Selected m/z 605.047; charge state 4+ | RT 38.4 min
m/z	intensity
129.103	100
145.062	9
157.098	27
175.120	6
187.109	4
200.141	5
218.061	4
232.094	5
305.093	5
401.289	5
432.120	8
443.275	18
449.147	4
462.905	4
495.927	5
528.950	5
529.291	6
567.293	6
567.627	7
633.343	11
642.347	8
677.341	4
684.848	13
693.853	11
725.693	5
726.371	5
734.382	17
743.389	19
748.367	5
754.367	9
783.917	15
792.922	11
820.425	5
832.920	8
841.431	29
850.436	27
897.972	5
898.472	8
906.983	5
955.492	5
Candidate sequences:
- GVSGSCNIDVVCPEGDGRRDIIR - secure, 99%
PTMs: none; Cleavages seen: 11 of 22; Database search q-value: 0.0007; Protein match: Protease 1 (P15636); Location: 206-228; Organism: Achromobacter lyticus; Neutral mass: 2416.159 Da; Order not shown by the fragments: G1-V2, S3-S5, C6-N7, P13-D16, G17-D20
Identified fragments:
129.103 a2
145.062 int. SG
157.098 b2
175.120 y1
187.109 int. VS
218.061 int. CN
232.094 int. SGS
305.093 int. SCN
401.289 y3
443.275 y7(2+)
462.905 y12(3+)
495.927 y13(3+)
528.950 y14(3+)
567.293 y15(3+)
567.627 y15(3+) isotope
633.343 y11-H2O(2+)
642.347 y11(2+)
677.341 y18(3+)
684.848 y12-H2O(2+)
693.853 y12(2+)
734.382 y13-H2O(2+)
743.389 y13(2+)
748.367 b22(3+)
754.367 y21(3+)
783.917 y14-H2O(2+)
792.922 y14(2+)
841.431 y15-H2O(2+)
850.436 y15(2+)
897.972 y16-H2O(2+)
898.472 y16-NH3(2+)
906.983 y16(2+)
955.492 y17-NH3(2+)

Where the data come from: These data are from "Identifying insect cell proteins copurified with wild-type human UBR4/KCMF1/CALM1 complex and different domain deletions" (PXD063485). This sample is of Trichoplusia ni origin. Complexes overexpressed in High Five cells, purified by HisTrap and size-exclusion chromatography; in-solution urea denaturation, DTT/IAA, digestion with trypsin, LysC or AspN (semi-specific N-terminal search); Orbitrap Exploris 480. Sample details: strain: High Five cells; material: purified recombinant human UBR4/KCMF1/CALM1 complex with copurified insect proteins; extract: HisTrap affinity and size-exclusion purification. The proteins had been digested by trypsin. Setup: Orbitrap Exploris 480, HCD.